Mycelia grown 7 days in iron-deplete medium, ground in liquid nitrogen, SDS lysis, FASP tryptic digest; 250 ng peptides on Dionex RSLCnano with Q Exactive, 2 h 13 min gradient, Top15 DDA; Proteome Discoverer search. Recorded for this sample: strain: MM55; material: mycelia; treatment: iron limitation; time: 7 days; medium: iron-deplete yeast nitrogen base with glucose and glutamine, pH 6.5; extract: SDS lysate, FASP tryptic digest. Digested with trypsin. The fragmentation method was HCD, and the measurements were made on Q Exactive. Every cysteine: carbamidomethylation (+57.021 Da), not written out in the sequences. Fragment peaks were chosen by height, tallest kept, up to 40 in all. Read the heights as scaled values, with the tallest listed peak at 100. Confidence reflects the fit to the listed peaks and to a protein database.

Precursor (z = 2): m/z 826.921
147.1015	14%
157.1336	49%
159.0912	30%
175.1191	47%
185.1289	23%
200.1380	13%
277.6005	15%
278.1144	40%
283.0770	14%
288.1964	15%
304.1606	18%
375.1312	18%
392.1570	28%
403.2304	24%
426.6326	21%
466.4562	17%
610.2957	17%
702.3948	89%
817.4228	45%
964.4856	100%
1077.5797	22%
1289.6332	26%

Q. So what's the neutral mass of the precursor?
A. The expression (m/z − 1.00728) × 2 evaluates to 1651.827 Da.

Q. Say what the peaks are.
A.
y1	175.1191
y2	304.1606
y3	403.2304
y5	702.3948
y6	817.4228
y7	964.4856
y8	1077.5797
b2	185.1289
a2	157.1336
internal YN	278.1144
internal YNN	392.1570
W immonium	159.0912

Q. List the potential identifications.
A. AIYNNLFDWIVER (confidence 0.99)